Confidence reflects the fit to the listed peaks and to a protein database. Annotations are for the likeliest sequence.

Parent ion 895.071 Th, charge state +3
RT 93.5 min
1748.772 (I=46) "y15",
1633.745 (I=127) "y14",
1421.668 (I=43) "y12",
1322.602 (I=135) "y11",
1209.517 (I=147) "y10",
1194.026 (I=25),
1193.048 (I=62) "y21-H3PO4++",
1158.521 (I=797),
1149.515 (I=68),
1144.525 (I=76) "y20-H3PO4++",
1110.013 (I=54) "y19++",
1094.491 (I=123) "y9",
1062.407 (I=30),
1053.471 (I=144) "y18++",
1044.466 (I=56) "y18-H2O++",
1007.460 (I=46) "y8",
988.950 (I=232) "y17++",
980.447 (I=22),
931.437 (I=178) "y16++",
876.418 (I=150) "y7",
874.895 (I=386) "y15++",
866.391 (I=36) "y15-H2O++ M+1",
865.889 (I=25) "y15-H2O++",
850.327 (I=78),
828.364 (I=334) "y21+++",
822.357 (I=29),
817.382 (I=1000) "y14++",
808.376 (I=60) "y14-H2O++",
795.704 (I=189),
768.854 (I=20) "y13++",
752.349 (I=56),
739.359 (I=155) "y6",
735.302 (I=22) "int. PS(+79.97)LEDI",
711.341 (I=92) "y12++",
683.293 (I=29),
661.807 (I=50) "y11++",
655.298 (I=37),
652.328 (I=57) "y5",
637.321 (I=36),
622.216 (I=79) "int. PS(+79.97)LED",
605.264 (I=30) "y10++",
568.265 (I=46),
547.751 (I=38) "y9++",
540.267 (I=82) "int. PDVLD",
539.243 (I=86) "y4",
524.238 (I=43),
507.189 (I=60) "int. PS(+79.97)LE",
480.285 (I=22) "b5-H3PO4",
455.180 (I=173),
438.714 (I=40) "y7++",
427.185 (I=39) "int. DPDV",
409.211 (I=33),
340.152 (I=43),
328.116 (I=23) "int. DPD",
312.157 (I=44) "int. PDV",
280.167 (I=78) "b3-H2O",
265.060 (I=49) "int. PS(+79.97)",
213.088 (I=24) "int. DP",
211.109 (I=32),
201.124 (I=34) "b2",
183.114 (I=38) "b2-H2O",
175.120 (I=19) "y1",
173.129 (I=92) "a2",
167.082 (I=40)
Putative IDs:
1. SLPS(+79.97)LEDIDPDVLDSMHSLGC(+57.02)FR (very high, 99%)
Mods: phosphorylation on S4 and carbamidomethylation on C21; Calculated mass: 2682.1707 Da; Explained intensity: 72%; Protein match: Serine/threonine-protein kinase BRSK2 (Brsk2, Q69Z98); Order taken from the database: S1-L2, P3-S4, G20-F22

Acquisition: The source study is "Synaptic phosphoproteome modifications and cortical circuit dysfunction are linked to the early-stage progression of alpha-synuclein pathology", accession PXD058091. Origin (species): Mus musculus. Conditions of this sample: strain: C57; material: sensorimotor cortex homogenate; treatment: alpha-synuclein preformed fibrils; time: 3 months post-injection; extract: phosphopeptide enrichment (PolyMAC). Cleavage enzyme: trypsin. Fragmentation: HCD; instrument: Orbitrap Fusion Lumos.